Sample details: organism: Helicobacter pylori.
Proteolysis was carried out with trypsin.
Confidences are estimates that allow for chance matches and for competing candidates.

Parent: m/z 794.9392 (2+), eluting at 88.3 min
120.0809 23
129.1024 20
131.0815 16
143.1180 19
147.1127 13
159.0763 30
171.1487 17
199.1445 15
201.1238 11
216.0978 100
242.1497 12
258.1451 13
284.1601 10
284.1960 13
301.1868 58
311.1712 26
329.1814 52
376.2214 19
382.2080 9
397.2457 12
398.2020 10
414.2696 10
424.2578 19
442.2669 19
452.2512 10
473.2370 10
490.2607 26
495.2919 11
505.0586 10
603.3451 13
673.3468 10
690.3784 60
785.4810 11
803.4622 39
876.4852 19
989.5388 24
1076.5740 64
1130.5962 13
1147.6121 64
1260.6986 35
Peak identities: [(147.1127, "y1 +K"), (376.2214, "y3 +TQ"), (490.2607, "y4 +N"), (603.3451, "y5 +L"), (690.3784, "y6 +S"), (803.4622, "y7 +L"), (989.5388, "y8 +W"), (1076.5740, "y9 +S"), (1147.6121, "y10 +A"), (1260.6986, "y11 +L"), (159.0763, "b2 +SA"), (216.0978, "b3 +G"), (329.1814, "b4 +L"), (442.2669, "b5 +L"), (129.1024, "y1-H2O"), (258.1451, "y2-NH3"), (473.2370, "y4-NH3"), (673.3468, "y6-NH3"), (1130.5962, "y10-NH3"), (311.1712, "b4-H2O"), (424.2578, "b5-H2O"), (131.0815, "a2"), (301.1868, "a4"), (414.2696, "a5"), (201.1238, "int(LS)"), (242.1497, "int(AGL)"), (284.1960, "int(GLL)")]
Hits: {"SAGLLASWLSLNTQK": "99%"}
Molecular formula: C71H117N19O22
Monoisotopic mass: 1587.8621 Da
Precursor mass error: +1.1 ppm
Share of listed intensity explained: 82%
Cleavages seen: 12 of 14
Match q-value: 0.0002
Precursor neutral mass: 1587.864 Da
Residues whose order the peaks leave open: S1-A2, T13-Q14